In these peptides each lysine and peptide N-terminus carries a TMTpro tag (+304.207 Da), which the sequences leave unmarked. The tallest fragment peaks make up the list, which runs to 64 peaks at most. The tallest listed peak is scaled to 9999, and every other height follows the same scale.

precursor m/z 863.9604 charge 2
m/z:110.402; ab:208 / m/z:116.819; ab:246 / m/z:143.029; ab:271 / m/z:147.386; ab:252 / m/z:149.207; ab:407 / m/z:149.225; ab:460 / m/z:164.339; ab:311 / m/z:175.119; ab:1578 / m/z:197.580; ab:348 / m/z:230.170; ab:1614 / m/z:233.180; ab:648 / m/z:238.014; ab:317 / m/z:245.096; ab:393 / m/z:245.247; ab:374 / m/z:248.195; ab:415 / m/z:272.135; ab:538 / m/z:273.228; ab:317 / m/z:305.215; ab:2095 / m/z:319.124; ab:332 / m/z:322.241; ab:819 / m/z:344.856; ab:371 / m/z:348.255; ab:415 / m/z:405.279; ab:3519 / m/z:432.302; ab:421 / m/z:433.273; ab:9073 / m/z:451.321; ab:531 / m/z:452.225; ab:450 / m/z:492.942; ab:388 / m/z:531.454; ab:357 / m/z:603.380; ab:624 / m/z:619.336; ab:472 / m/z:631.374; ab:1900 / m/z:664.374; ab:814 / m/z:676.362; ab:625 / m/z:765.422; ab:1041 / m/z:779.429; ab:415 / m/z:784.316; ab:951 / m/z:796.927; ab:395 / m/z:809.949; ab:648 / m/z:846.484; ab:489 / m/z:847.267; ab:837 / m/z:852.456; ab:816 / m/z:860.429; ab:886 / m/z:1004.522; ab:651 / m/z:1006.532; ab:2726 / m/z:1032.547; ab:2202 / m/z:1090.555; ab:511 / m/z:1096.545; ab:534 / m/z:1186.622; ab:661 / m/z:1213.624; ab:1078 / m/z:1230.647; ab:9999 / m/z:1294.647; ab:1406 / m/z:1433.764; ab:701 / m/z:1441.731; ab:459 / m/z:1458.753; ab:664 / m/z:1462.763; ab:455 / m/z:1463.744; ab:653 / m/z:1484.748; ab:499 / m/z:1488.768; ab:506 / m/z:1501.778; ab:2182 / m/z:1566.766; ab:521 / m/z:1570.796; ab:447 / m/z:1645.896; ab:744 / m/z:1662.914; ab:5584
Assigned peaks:
| m/z | ion |
|---|---|
| 175.119 | y1+ |
| 452.225 | y3+ |
| 664.374 | y5+ |
| 765.422 | y6+ |
| 852.456 | y7+ |
| 1096.545 | y9+ |
| 1294.647 | y11+ |
| 433.273 | b1+ |
| 631.374 | b3+ |
| 272.135 | y2-NH3+ |
| 1032.547 | y9-CH4SO+ |
| 1230.647 | y11-CH4SO+ |
| 405.279 | a1+ |
| 603.380 | a3+ |
| 305.215 | tag ion |
Putative IDs:
1) QPTPM[+15.9949]STVLYNR | 0.99
Mods: oxidation on M5
Chemical formula: C69[13C]7H124N18[15N]2O23S
Calculated mass: 1725.9044 Da
Precursor error: +1.0 ppm
Matched intensity: 51%
Bond coverage: 7 of 11
Precursor neutral mass: 1725.906 Da

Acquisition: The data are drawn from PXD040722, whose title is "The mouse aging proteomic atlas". Taxon: Mus musculus. Recorded for this sample: strain: C57BL/6J; genotype: wild type; mixed in run: ages 6, 15, 24 and 30 months. Protease: trypsin. Instrument = Orbitrap Fusion Lumos.